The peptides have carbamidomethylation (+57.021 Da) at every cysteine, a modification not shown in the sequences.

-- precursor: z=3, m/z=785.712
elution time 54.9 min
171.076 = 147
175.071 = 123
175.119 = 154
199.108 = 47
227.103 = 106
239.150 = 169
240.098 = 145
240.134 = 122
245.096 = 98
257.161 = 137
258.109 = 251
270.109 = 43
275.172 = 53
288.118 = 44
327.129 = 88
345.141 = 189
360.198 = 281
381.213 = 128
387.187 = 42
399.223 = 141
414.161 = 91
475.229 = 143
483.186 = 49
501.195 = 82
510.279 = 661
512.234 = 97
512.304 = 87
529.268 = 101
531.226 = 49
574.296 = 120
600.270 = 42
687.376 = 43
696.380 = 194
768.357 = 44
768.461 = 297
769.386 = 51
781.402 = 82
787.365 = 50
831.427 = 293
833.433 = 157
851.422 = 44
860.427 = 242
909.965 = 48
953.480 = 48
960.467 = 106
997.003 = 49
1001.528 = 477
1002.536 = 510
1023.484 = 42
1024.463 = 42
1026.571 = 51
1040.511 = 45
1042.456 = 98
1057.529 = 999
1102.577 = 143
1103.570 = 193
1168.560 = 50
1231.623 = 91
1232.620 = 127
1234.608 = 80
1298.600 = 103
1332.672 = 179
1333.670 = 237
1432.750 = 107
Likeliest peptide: KQPPTSEPM(ox)ASQPEGSLVDGQR
How sure: 0.90
Modified residues: oxidation on M9 | Elemental formula: C97H159N29O37S | Theoretical neutral mass: 2354.1172 Da | Cleavages seen: 9 of 21 | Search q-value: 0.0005 | Taxon: Mus musculus | Neutral mass: 2354.114 Da | Order taken from the database: K1-Q2, P3-Q12, G15-S16, G20-Q21
Annotated peaks:
y1: 175.119
b2-18: 239.150
b2-17: 240.134
b2: 257.161
y3: 360.198
internal-EGSL: 387.187
y4: 475.229
internal-PPTSE: 512.234
y10^2: 529.268
internal-PM(ox)ASQ: 531.226
y5: 574.296
y6: 687.376
y8: 831.427
y9: 960.467
y10-17: 1040.511
y10: 1057.529
y11-17: 1168.560
b12-64: 1234.608
b12: 1298.600

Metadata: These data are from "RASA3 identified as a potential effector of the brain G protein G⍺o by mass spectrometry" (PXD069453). The material is from Mus musculus. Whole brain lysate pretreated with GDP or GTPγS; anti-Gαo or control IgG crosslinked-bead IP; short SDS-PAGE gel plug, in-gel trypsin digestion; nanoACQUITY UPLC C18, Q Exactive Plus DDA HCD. Sample conditions: material: whole brain lysate immunoprecipitate; treatment: control IgG IP; extract: gel plug in-gel tryptic digest. enzyme=trypsin. Note that the instrument was Q Exactive Plus.